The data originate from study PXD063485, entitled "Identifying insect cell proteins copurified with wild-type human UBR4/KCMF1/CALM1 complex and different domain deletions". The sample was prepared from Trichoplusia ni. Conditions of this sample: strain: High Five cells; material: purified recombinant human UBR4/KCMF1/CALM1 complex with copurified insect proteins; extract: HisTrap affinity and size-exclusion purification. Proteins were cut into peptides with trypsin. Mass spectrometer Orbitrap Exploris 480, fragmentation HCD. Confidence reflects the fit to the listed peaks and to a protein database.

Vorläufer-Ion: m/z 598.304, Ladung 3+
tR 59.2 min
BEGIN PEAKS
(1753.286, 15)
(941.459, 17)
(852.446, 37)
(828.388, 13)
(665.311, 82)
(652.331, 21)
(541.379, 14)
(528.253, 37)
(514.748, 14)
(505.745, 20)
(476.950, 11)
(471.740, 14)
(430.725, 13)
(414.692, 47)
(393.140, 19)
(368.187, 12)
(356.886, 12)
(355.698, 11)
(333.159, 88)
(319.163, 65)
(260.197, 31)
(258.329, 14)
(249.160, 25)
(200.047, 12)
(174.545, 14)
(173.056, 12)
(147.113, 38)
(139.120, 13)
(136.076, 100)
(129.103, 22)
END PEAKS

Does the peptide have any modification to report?
No, none to report.

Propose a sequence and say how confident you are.
NREQHYISIYNDLK
How sure: very high, 99%

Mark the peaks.
immonium Y = 136.076; b_5^2 = 333.159; b_5 = 665.311; b_6^2 = 414.692; y_1 = 147.113; b_4 = 528.253; y_7 = 852.446; y_2 = 260.197; y_1-H2O = 129.103; y_5 = 652.331; b_8-H2O^2 = 505.745; int. YND = 393.140; b_7 = 941.459; b_8^2 = 514.748

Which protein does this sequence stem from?
Lysosomal-trafficking regulator (LOC113497450, A0A7E5VWT8), residues 2997 to 3010.

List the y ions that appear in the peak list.
y1, y2, y5 and y7.

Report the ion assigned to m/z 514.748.
Identity of m/z 514.748: b_8^2 - the first 8 residues (NREQHYIS), charge 2+.